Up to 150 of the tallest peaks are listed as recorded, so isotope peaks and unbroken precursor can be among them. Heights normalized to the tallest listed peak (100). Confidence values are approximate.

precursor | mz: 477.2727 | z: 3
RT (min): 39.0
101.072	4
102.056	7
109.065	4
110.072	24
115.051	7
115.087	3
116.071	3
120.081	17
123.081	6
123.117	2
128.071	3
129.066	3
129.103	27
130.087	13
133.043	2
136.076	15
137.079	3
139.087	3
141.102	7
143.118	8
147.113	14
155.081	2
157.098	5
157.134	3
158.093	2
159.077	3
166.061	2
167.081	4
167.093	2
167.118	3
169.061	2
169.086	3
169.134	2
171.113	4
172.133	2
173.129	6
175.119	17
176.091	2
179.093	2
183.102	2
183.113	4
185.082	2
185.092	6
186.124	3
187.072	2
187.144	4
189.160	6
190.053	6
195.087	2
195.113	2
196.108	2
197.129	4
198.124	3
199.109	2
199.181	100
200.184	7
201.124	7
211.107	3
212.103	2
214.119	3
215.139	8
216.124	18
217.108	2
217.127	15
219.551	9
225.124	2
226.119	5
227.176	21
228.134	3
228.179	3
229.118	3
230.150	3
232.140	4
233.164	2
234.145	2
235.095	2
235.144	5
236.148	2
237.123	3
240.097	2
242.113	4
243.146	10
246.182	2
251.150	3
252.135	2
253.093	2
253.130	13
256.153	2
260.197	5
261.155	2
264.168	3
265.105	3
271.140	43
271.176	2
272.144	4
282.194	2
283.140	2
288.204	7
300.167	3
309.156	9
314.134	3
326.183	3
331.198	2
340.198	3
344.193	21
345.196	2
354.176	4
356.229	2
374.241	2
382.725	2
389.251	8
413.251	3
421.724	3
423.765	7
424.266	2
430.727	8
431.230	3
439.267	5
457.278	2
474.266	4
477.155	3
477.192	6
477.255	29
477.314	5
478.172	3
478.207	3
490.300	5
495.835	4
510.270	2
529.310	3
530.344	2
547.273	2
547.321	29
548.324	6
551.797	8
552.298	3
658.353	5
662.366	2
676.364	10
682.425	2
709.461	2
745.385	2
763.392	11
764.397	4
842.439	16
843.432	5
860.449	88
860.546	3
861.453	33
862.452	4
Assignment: LITK[GG]PSEGTTLR (confidence 99%)
Molecular formula: C61H108N18O21 | Precursor mass error: +1.8 ppm | Intensity explained: 48% | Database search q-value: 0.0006 | Protein match: Double-strand break repair protein MRE11 (MRE11, P49959) | Stretches of unproven order: none
Ions assigned: 199.18: a2 | 860.45: y8 | 861.45: y8 iso1 | 547.32: y5 | 344.19: int. TK[GG] | 227.18: b2 | 175.12: y1 | 842.44: y8-H2O | 763.39: y7 | 676.36: y6 | 551.80: y9++ | 215.14: int. IT | 389.25: y3 | 430.73: y8++ | 200.18: a2 iso1 | 102.06: imm. E | 288.20: y2 | 548.32: y5 iso1 | 185.09: int. PS | 439.27: int. ITK[GG]-H2O | 490.30: y4 | 658.35: y6-H2O | 157.10: int. PS-CO | 862.45: y8 iso2 | 187.14: int. IT-CO | 167.08: int. PS-H2O | 197.13: int. IT-H2O | 764.40: y7 iso1 | 159.08: int. GT | 529.31: y5-H2O | 552.30: y9++ iso1 | 421.72: y8-H2O++ | 326.18: int. TK[GG]-H2O | 431.23: y8++ iso1 | 186.12: y3-H2O++ | 340.20: int. K[GG]P | 228.18: b2 iso1 | 314.13: int. PSE | 457.28: int. ITK[GG] | 271.18: y2-NH3 | 158.09: y1-NH3 | 187.07: int. EG | 745.39: y7-H2O | 345.20: int. TK[GG] iso1 | 169.06: int. EG-H2O

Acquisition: The sample was prepared from Homo sapiens. The digest was prepared with trypsin. The instrument was Q Exactive, and the fragmentation method was HCD.